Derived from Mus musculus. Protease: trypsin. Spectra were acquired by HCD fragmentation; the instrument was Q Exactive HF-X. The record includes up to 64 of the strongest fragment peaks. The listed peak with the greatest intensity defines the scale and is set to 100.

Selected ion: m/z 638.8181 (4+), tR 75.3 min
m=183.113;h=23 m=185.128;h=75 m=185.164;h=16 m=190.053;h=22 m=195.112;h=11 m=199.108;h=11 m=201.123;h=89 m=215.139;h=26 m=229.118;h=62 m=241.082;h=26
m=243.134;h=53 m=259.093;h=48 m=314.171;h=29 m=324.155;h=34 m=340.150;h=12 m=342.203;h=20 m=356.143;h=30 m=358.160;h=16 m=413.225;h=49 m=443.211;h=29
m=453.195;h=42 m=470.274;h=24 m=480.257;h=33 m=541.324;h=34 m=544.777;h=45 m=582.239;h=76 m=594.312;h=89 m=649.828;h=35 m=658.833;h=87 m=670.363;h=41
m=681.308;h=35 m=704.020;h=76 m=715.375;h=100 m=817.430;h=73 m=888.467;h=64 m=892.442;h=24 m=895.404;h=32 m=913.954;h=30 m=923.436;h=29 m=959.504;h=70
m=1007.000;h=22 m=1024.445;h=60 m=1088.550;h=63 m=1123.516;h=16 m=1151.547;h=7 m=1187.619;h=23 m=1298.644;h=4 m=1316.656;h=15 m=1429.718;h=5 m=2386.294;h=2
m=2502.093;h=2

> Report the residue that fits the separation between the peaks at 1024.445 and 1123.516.
The peaks are 99.071 apart, matching valine (V) with residue mass 99.068.

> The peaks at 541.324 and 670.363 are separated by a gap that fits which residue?
The residue mass of glutamate (E) is 129.043, which matches the gap of 129.039.

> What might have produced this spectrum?
ALEEPPEEEVLEVEAAFEKHTR
Conf.: high, 99%
Alternatives: nothing close

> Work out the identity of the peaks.
715.375 is y12^2+, 201.123 is internal EV-28, 594.312 is y10^2+, 658.833 is y11^2+, 704.020 is y18^3+, 582.239 is internal PPEEE, 185.128 is b2, 817.430 is y6, 959.504 is y8, 888.467 is y7, 1088.550 is y9, 229.118 is internal EV, 1024.445 is b9, 243.134 is internal LE, 413.225 is y3, 259.093 is internal EE, 544.777 is y9^2+, 453.195 is internal EEPP, 670.363 is y5, 681.308 is internal PPEEEV, 649.828 is y11-18^2+, 541.324 is y4, 324.155 is internal EPP, 480.257 is y8^2+, 895.404 is b8, 356.143 is internal EEP, 443.211 is b4, 314.171 is b3, 241.082 is internal EE-18, 215.139 is internal LE-28, 1187.619 is y10, 1007.000 is y17^2+, 342.203 is internal EVL, 358.160 is internal EEV, 1123.516 is b10, 1316.656 is y11, 340.150 is internal EEV-18, 195.112 is internal PP, 1298.644 is y11-18